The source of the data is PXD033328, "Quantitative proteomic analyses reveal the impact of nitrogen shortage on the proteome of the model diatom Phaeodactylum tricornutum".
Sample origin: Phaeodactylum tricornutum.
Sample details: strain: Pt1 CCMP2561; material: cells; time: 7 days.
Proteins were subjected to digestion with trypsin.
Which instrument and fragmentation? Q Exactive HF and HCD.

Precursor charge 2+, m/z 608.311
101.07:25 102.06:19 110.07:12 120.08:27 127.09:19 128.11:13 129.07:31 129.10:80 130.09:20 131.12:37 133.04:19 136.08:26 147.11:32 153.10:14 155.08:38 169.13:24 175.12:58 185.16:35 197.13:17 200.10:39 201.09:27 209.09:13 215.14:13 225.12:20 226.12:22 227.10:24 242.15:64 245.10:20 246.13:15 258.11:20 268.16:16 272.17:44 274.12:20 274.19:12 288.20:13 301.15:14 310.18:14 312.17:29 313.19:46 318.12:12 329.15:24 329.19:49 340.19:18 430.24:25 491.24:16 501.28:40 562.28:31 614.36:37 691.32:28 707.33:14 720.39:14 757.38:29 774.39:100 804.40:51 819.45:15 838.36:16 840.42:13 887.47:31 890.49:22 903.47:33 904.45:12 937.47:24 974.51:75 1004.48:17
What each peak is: 175.12 = y1 +R; 329.19 = y3 +PG; 430.24 = y4 +T; 501.28 = y5 +A; 614.36 = y6 +I; 774.39 = y7 +C(+57.02); 887.47 = y8 +I; 129.07 = b2 +AG; 200.10 = b3 +A; 329.15 = b4 +E; 312.17 = y3-NH3; 101.07 = a2; 301.15 = a4; 258.11 = internal GAE; 102.06 = immonium E; 133.04 = immonium C(cam)
Putative IDs: {"AGAEIC(+57.02)IATPGR": 0.99}
PTMs: carbamidomethylation on C6
Monoisotopic mass: 1214.6078 Da
Share of listed intensity explained: 31%
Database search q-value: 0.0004
Protein's organism: Phaeodactylum tricornutum
Neutral mass: 1214.607 Da
Stretches of unproven order: A1-G2, P10-G11